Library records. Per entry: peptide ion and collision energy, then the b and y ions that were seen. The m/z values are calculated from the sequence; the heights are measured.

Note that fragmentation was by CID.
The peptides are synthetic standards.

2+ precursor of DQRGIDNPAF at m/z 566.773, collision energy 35
166.086	1	y1
237.123	1	y2
244.093	1	b2
334.176	14	y3
343.167	1	b6++
400.188	3	b7++
400.194	3	b3
445.230	1	y8++
448.219	4	y4
448.715	18	b8++
457.215	1	b4
484.233	100	b9++
509.259	2	y9++
570.299	1	b5
676.330	1	y6
685.326	7	b6
733.352	2	y7
799.369	22	b7
889.453	1	y8
896.422	1	b8
967.459	7	b9
1017.511	1	y9

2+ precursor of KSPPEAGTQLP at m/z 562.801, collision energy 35
216.134	4	b2
229.155	8	y2
270.145	1	b5++
313.187	2	b3
334.174	1	b7++
357.213	3	y3
384.698	1	b8++
410.240	1	b4
448.727	6	b9++
458.261	2	y4
505.269	75	b10++
515.282	3	y5
539.282	10	b5
586.320	4	y6
610.320	5	b6
667.341	2	b7
715.362	1	y7
768.389	8	b8
812.415	3	y8
896.447	21	b9
909.468	13	y9
996.500	4	y10
1009.531	100	b10

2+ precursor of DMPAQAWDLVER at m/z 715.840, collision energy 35
247.075	1	b2
304.162	2	y2
344.127	2	b3
403.230	2	y3
409.214	1	y6++
415.165	2	b4
516.314	2	y4
543.223	3	b5
544.280	1	y9++
592.807	100	y10++
614.260	4	b6
631.341	6	y5
658.327	3	y11++
800.340	3	b7
817.420	8	y6
888.457	7	y7
915.367	1	b8
1016.516	4	y8
1028.451	2	b9
1087.553	1	y9
1127.519	3	b10
1184.606	4	y10
1256.562	1	b11
1315.646	1	y11

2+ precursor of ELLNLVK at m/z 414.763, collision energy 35
147.113	43	y1
237.158	1	y4++
243.134	16	b2
246.181	86	y2
293.700	40	y5++
350.242	1	y6++
356.218	4	b3
359.265	100	y3
470.261	2	b4
473.308	81	y4
583.345	3	b5
586.392	53	y5
682.413	6	b6
699.476	3	y6